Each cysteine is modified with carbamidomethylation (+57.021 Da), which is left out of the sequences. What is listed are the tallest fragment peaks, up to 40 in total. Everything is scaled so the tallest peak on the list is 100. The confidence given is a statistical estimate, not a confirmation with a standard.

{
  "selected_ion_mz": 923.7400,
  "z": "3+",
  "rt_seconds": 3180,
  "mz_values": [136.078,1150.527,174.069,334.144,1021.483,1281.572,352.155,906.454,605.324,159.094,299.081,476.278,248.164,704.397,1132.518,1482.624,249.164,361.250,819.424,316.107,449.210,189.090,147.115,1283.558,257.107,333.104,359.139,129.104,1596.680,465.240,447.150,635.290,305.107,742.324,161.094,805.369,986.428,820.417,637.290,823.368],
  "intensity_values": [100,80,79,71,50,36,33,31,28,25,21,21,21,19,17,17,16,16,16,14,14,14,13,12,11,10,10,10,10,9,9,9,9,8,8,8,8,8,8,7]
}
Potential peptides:
#1 STYLGDWYSVNWM(ox)EDSDVEDLTK | 0.95
Mods: oxidation on M13
Calculated monoisotopic mass: 2768.1800 Da
Share of listed intensity explained: 70%
Protein: Legumain (LGMN, Q99538)
Location: 226-248
Order not shown by the fragments: S1-T2, G5-D6, Y8-N11, W12-M13
Interpreted peaks:
147.12 y1
248.16 y2
361.25 y3
476.28 y4
605.32 y5
704.40 y6
819.42 y7
906.45 y8
1021.48 y9
1150.53 y10
742.32 y12^2
189.09 b2
352.16 b3
465.24 b4
637.29 b6
823.37 b7
129.10 y1-H2O
1132.52 y10-H2O
334.14 b3-H2O
805.37 b7-H2O
161.09 a2
359.14 int. GDW
449.21 int. YLGD
136.08 imm. Y
159.09 imm. W

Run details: The material is from Homo sapiens. Proteolytic enzyme: trypsin. Method used for fragmentation: HCD.